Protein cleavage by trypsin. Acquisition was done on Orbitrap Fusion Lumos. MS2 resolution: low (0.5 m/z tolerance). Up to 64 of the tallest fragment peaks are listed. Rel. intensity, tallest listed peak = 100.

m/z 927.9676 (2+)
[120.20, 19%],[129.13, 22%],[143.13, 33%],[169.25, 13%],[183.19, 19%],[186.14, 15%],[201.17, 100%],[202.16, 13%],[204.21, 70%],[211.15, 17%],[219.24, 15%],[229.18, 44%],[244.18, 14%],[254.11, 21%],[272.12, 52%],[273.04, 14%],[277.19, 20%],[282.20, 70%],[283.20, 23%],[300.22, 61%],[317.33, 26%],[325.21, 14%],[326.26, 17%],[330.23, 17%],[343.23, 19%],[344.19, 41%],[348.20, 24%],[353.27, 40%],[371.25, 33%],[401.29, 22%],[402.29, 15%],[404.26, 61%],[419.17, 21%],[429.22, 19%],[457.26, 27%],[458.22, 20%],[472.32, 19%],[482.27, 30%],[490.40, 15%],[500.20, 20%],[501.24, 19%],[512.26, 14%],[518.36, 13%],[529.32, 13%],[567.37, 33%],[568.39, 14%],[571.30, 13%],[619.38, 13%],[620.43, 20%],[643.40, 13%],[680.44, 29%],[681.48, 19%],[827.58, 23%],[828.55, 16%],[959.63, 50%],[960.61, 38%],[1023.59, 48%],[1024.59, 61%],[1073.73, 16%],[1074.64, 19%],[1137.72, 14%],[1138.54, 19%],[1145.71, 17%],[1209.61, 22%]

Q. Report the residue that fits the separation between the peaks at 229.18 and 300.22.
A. Between the peaks lies a gap of 71.04, matching alanine (A), for which the residue mass is 71.04.

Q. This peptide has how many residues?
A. A total of 17 residues.

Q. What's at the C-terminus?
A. Lysine [K].

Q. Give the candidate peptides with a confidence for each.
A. EVAAEFANPVM(ox)LYSIGK [0.99]

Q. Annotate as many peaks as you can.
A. 120.20: imm F; 129.13: y1-18; 186.14: y2-18; 201.17: a2; 204.21: y2; 211.15: b2-18; 229.18: b2; 272.12: a3; 282.20: b3-18; 300.22: b3; 317.33: y3; 343.23: a4; 353.27: b4-18; 371.25: b4; 404.26: y4; 472.32: a5; 482.27: b5-18; 500.20: b5; 512.26: y9^2+; 567.37: y5; 568.39: y5 isotope; 619.38: a6; 680.44: y6; 827.58: y7; 828.55: y7 isotope; 1023.59: y9; 1137.72: y10